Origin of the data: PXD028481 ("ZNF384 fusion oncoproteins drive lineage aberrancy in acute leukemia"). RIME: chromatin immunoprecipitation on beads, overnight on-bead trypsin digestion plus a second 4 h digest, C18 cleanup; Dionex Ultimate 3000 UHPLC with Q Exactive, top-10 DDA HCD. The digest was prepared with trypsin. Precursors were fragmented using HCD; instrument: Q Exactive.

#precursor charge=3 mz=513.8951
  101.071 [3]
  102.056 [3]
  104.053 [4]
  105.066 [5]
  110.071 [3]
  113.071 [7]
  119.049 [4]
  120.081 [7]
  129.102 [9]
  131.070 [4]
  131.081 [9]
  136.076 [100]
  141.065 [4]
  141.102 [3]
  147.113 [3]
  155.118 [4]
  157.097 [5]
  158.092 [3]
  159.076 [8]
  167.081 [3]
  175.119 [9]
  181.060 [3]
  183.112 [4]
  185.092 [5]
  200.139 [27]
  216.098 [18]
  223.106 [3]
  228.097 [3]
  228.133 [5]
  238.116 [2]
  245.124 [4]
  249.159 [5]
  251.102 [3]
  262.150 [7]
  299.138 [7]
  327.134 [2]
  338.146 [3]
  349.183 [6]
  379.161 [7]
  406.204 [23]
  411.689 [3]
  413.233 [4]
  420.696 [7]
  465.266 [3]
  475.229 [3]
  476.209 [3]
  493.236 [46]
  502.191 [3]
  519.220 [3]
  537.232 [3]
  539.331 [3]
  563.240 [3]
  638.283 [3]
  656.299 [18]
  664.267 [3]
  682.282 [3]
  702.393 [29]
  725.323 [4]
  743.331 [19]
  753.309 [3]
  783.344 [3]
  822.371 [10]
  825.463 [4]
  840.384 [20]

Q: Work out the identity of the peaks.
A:
mz,ion
175.119,y1
262.150,y2
349.183,y3
406.204,y4
493.236,y5
656.299,y6
743.331,y7
840.384,y8
420.696,y8(2+)
159.076,b2
537.232,b5
158.092,y1-NH3
245.124,y2-NH3
475.229,y5-H2O
476.209,y5-NH3
238.116,y5-H2O(2+)
638.283,y6-H2O
725.323,y7-H2O
822.371,y8-H2O
411.689,y8-H2O(2+)
141.065,b2-H2O
228.097,b3-H2O
519.220,b5-H2O
682.282,b6-H2O
131.081,a2
157.097,internal PS-CO
167.081,internal PS-H2O
185.092,internal PS
216.098,internal SQ
223.106,internal SY-CO
251.102,internal SY
299.138,internal YY-CO
327.134,internal YY
379.161,internal SQY
101.071,Q immonium
136.076,Y immonium

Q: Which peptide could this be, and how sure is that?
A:
1. GTSQYYPSYSGSSR: firm

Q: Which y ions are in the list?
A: y1, y2, y3, y4, y5, y6, y7 and y8.

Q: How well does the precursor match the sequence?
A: Error -0.2 ppm vs. calculated m/z 513.8952.

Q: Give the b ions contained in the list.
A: b2 and b5.

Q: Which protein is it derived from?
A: Transcription factor E2-alpha (TCF3, P15923), residues 145 to 158.